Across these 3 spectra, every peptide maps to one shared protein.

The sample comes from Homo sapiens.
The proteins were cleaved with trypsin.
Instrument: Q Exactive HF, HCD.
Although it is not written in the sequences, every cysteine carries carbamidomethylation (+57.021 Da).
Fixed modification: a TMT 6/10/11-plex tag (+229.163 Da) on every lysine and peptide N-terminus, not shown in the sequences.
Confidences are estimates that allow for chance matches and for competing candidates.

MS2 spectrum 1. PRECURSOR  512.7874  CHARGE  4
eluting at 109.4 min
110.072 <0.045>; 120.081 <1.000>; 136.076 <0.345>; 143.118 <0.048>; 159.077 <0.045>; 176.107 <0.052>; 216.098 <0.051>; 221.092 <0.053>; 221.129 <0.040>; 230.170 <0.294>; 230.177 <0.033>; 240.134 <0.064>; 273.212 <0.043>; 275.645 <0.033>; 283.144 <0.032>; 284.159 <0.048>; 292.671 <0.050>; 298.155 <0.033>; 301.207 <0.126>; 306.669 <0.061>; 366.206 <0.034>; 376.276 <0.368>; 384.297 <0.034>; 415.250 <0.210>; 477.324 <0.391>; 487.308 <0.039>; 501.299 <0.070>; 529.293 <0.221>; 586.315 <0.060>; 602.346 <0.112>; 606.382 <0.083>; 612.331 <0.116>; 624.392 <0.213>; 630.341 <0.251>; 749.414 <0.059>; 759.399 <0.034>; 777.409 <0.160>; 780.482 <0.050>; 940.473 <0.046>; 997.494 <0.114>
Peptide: ANNTFYGLSAGVFTK, very high
Fragment ions:
ion	m/z
imm F	120.081
imm Y	136.076
internal SA	159.077
internal NT	216.098
internal YG	221.092
cleaved tag	230.170
a1	273.212
b1	301.207
y1	376.276
b2	415.250
y2	477.324
a3	501.299
b3	529.293
a4	602.346
y3-H2O	606.382
b4-H2O	612.331
y3	624.392
b4	630.341
a5	749.414
b5-H2O	759.399
b5	777.409
y5	780.482
b6	940.473
b7	997.494

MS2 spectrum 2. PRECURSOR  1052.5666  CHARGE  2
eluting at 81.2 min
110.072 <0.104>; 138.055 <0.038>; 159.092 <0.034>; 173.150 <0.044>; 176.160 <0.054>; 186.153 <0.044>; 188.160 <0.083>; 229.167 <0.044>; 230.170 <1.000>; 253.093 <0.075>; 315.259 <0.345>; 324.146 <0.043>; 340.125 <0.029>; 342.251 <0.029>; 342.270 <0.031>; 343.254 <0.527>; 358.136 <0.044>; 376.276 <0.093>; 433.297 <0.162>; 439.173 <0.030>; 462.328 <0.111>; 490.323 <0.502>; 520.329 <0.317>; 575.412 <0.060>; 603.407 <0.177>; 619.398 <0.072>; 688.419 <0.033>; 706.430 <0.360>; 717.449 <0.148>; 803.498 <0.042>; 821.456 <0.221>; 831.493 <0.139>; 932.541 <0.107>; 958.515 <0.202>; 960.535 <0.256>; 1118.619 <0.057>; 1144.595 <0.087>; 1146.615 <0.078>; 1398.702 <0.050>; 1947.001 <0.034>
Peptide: IFINNEWHDSVSGK, very high
Fragment ions:
ion	m/z
imm H	110.072
imm W	159.092
cleaved tag	230.170
internal HD	253.093
a1	315.259
internal WH	324.146
internal HDS	340.125
b1	343.254
internal NNE	358.136
y1	376.276
y2	433.297
internal WHD	439.173
a2	462.328
b2	490.323
y3	520.329
a3	575.412
b3	603.407
y4	619.398
y5-H2O	688.419
y5	706.430
b4	717.449
a5	803.498
y6	821.456
b5	831.493
a6	932.541
y7	958.515
b6	960.535
a7	1118.619
y8	1144.595
b7	1146.615
b9	1398.702

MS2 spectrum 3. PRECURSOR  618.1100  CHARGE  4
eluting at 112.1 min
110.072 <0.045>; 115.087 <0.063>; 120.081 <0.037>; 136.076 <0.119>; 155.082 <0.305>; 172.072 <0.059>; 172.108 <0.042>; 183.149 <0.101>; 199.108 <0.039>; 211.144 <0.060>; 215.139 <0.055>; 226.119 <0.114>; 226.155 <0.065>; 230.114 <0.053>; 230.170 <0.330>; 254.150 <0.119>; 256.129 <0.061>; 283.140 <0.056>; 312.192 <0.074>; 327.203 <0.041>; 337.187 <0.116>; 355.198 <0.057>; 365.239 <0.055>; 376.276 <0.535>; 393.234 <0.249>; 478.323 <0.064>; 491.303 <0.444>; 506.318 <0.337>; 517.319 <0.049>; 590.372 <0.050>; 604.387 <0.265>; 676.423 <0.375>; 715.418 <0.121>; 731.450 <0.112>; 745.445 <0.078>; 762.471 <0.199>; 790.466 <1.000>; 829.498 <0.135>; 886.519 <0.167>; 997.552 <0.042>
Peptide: YILGNPLTPGVTQGPQIDK, very high
Fragment ions:
ion	m/z
imm Y	136.076
internal PG	155.082
internal GN	172.072
internal PL-CO	183.149
internal TP	199.108
internal PL	211.144
internal LT	215.139
internal PQ	226.119
internal TQ	230.114
cleaved tag	230.170
internal PGV	254.150
internal TPG	256.129
internal QGP	283.140
internal PLT	312.192
internal TPGV	355.198
a1	365.239
y1	376.276
b1	393.234
a2	478.323
y2	491.303
b2	506.318
y3	604.387
b4	676.423
y4-NH3	715.418
a5	762.471
b5	790.466
y5	829.498
y6	886.519
y7-NH3	997.552

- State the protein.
  Aldehyde dehydrogenase 1A1 (ALDH1A1, P00352).

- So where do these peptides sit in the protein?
  IFINNEWHDSVSGK (23-36), YILGNPLTPGVTQGPQIDK (330-348), ANNTFYGLSAGVFTK (421-435).

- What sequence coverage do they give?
  The protein has 501 residues and they cover 48 of them (10%).